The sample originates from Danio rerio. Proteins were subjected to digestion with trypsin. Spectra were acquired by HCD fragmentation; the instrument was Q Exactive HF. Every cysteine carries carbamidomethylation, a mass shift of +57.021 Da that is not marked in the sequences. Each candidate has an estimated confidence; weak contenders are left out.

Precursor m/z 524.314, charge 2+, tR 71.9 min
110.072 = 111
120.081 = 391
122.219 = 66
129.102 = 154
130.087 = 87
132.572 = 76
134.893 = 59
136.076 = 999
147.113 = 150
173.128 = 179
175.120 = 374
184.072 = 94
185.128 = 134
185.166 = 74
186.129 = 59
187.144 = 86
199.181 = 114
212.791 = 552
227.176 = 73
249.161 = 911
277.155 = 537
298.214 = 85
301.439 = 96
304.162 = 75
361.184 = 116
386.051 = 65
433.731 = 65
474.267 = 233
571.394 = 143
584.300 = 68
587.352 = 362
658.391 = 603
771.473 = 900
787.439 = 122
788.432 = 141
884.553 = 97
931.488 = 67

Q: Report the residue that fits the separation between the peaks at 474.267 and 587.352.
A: A difference of 113.085 is observed; it matches leucine or isoleucine (L/I), residue mass 113.084.

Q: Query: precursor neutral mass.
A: In daltons, 1046.613, from (m/z − 1.00728) × 2.

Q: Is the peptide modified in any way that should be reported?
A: None.

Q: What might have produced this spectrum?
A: {"YLLALLADR": 0.99}

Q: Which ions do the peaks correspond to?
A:
y(1)	175.120
y(3)	361.184
y(4)	474.267
y(5)	587.352
y(6)	658.391
y(7)	771.473
y(8)	884.553
b(2)	277.155
a(2)	249.161
internal LA	185.128
internal LL-CO	199.181
internal LL	227.176
internal LLA	298.214
Imm-Y	136.076

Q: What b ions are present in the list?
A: b2.

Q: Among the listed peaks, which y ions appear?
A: y1, y3, y4, y5, y6, y7 and y8.

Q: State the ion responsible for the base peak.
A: m/z 136.076, ion Imm-Y, the immonium ion of tyrosine.